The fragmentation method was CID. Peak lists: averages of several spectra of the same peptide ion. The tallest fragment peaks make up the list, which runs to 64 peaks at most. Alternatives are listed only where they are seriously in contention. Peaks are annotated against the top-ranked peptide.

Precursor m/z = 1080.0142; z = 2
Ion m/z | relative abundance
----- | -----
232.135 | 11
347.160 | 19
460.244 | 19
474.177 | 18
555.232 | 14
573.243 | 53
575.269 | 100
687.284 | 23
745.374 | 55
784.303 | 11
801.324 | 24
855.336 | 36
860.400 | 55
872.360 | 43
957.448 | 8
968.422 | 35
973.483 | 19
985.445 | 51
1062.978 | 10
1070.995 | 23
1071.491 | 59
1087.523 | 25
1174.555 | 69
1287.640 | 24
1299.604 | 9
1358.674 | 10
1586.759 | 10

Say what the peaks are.
y2+ 232.135; y3+ 347.160; y4+ 460.244; b5+ 474.177; b6-H2O+ 555.232; b6+ 573.243; y5+ 575.269; b7+ 687.284; y7+ 745.374; b8-NH3+ 784.303; b8+ 801.324; b9-NH3+ 855.336; y8+ 860.400; b9+ 872.360; a10+ 957.448; b10-NH3+ 968.422; y9+ 973.483; b10+ 985.445; p-H2O++ 1070.995; p-NH3++ 1071.491; y10+ 1087.523; y11+ 1174.555; y12+ 1287.640; b13+ 1299.604; y13+ 1358.674; y15+ 1586.759

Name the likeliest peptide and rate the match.
GSAEEVNNAISNLDGIDLDGR (0.99)

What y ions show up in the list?
y2, y3, y4, y5, y7, y8, y9, y10, y11, y12, y13 and y15.

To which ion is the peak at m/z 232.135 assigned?
That's y2+ at m/z 232.135, in other words the last 2 residues (GR), charge 1+.

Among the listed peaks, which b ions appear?
b5, b6, b7, b8, b9, b10 and b13.